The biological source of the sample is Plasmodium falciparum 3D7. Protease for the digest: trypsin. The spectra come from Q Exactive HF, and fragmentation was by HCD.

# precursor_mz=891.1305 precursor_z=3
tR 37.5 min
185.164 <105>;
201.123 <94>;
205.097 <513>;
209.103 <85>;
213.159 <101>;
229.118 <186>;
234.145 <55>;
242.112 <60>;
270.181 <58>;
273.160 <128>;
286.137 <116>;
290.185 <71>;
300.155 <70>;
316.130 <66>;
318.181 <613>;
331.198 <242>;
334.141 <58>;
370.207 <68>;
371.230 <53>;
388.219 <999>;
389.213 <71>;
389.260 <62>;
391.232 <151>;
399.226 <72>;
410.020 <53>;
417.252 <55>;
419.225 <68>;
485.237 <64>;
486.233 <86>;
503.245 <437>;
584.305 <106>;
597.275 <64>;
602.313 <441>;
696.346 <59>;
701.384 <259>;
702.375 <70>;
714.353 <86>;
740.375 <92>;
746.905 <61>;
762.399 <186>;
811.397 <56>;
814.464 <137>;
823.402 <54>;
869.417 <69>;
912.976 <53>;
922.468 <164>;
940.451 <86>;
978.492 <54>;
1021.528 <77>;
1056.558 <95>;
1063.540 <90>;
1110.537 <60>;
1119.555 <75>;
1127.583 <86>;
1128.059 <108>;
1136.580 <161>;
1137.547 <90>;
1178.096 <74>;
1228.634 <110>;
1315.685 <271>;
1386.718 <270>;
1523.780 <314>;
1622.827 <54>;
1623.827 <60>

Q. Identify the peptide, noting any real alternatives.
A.
1. FGIVEGLMTTVHASTANQLVVDGPSK (near certain)

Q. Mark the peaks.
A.
y(2) 234.15
y(3) 331.20
y(4) 388.22
y(5) 503.25
y(6) 602.31
y(7) 701.38
y(8) 814.46
y(10) 1056.56
y(12) 1228.63
y(13) 1315.69
y(14) 1386.72
y(15) 1523.78
y(15)++ 762.40
y(16) 1622.83
y(18)++ 912.98
y(19)++ 978.49
y(21)++ 1063.54
y(22)++ 1128.06
b(2) 205.10
b(3) 318.18
b(4) 417.25
y(4)-H2O 370.21
y(5)-H2O 485.24
y(6)-H2O 584.31
y(8)-NH3++ 399.23
y(22)-NH3++ 1119.56
a(3) 290.19
internal IV-CO 185.16
internal TV 201.12
internal HA 209.10
internal IV 213.16
internal VE 229.12
internal GPS 242.11
internal GIV 270.18
internal VEG 286.14
internal EGL 300.16
internal MTT-H2O 316.13
internal MTT 334.14
y(16) isotope 1623.83

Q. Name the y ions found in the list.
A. y2, y3, y4, y5, y6, y7, y8, y10, y12, y13, y14, y15, y16, y18, y19, y21 and y22.